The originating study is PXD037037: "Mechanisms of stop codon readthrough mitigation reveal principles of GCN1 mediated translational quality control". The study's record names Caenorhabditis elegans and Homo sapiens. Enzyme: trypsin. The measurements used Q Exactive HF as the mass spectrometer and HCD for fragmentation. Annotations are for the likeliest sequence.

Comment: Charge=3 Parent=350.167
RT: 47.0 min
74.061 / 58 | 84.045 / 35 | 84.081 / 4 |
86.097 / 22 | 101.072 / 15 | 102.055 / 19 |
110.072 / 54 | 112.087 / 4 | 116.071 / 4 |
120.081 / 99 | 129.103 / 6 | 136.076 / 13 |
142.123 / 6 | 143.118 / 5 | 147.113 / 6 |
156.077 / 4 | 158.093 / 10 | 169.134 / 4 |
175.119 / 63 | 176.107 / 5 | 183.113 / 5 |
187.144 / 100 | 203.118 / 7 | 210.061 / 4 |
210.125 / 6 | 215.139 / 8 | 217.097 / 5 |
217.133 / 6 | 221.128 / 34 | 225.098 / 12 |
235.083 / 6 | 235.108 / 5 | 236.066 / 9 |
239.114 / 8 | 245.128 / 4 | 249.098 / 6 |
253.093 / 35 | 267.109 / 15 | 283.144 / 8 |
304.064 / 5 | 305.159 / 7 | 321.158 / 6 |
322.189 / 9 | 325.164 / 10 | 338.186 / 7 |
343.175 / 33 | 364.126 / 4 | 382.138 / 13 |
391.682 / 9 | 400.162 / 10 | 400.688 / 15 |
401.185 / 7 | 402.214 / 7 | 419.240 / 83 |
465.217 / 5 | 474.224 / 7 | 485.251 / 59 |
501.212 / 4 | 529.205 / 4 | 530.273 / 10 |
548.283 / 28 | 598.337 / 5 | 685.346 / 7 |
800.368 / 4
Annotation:
| m/z | ion |
|---|---|
| 175.119 | y1 +R |
| 322.189 | y2 +F |
| 419.240 | y3 +P |
| 210.125 | y3++ |
| 548.283 | y4 +E |
| 685.346 | y5 +H |
| 343.175 | y5++ |
| 800.368 | y6 +D |
| 400.688 | y6++ |
| 474.224 | y7++ +F |
| 501.212 | b4 |
| 158.093 | y1-NH3 |
| 305.159 | y2-NH3 |
| 402.214 | y3-NH3 |
| 530.273 | y4-H2O |
| 391.682 | y6-H2O++ |
| 465.217 | y7-H2O++ |
| 74.061 | a1 |
| 221.128 | a2 |
| 217.133 | internal PF-CO |
| 225.098 | internal DH-CO |
| 239.114 | internal HE-CO |
| 245.128 | internal PF |
| 249.098 | internal HE-H2O |
| 253.093 | internal DH |
| 267.109 | internal HE |
| 364.126 | internal DHE-H2O |
| 382.138 | internal DHE |
| 400.162 | internal FDH |
| 529.205 | internal FDHE |
| 84.045 | imm E-H2O |
| 102.055 | imm E |
| 110.072 | imm H |
| 112.087 | imm R-NH3 |
| 120.081 | imm F |
Best hit: TFDHEPFR (confidence 99%)
Molecular formula: C48H65N13O14
Explained intensity: 68%
Observed mass: 1047.479 Da